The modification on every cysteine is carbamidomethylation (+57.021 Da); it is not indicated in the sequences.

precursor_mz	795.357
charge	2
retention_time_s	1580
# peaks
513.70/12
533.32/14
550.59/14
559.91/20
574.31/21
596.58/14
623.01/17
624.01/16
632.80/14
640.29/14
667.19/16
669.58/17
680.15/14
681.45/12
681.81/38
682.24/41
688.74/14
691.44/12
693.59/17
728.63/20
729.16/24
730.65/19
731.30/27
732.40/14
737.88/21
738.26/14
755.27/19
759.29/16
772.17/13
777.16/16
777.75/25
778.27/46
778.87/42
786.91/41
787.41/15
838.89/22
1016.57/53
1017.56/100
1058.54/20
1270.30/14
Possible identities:
#1 LTNMNPGGDASNQDR [90%]
Backbone bonds with an ion: 2 of 14
Protein match: Transmembrane protein (At5g09995, Q8GW90)
Residues: 191-205
Taxon: Arabidopsis thaliana
Stretches of unproven order: L1-N5, P6-S11, N12-R15
Fragment matches: b5 (574.31); y10 (1016.57); b11 (1058.54)

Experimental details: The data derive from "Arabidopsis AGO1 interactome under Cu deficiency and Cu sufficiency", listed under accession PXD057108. Sample: Arabidopsis thaliana. Recorded for this sample: strain: Col-0; material: seedlings; time: 12 days growth; extract: Strep-Tactin affinity purification of TST-AGO1 complexes. Proteins were subjected to digestion with trypsin. Peptides were fragmented with CID and the spectra were recorded on Orbitrap Fusion. Expect fragment mass errors of up to 0.5 m/z.